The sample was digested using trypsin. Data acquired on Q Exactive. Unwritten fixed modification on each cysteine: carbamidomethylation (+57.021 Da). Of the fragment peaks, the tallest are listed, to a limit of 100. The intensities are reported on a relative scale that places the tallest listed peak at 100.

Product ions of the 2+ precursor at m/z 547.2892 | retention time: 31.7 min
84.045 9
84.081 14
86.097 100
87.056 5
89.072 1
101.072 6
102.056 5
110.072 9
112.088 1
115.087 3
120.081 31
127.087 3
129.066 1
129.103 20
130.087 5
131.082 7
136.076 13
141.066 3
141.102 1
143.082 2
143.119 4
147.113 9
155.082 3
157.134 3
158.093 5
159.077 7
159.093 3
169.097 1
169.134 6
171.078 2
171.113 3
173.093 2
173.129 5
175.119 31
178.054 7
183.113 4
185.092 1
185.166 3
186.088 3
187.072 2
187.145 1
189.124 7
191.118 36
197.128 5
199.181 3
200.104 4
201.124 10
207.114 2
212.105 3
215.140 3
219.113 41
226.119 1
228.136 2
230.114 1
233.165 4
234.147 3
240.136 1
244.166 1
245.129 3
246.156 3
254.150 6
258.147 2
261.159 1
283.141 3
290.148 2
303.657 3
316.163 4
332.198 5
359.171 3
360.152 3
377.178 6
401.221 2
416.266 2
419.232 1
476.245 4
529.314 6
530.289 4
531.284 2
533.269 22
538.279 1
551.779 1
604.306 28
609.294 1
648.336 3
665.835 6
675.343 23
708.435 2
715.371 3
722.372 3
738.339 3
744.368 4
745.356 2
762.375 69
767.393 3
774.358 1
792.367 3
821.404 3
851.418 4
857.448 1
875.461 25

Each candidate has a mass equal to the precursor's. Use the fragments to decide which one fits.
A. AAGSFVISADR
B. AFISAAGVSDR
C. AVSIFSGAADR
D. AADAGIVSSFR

Final answer: B, AFISAAGVSDR.

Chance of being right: 99%
Assigned peaks: y1 (175.12), y2 (290.15), y3 (377.18), y4 (476.25), y5 (533.27), y6 (604.31), y7 (675.34), y8 (762.38), y9 (875.46), b2 (219.11), b3 (332.20), b4 (419.23), y1-NH3 (158.09), y3-H2O (359.17), y3-NH3 (360.15), y8-H2O (744.37), y8-NH3 (745.36), y9-H2O (857.45), b4-H2O (401.22), a2 (191.12), parent-H2O²⁺ (538.28), int(AG-CO) (101.07), int(AA-CO) (115.09), int(AG) (129.07), int(SA-CO) (131.08), int(SA-H2O) (141.07), int(AA) (143.08), int(SA) (159.08), int(IS-CO) (173.13), int(IS-H2O) (183.11), int(AAG) (200.10), int(IS) (201.12), int(SAA-H2O) (212.11), int(AGV) (228.14), int(SAA) (230.11), int(FI-CO) (233.17), int(FI) (261.16), Imm-L/I (86.10), Imm-R-NH3 (112.09), Imm-F (120.08)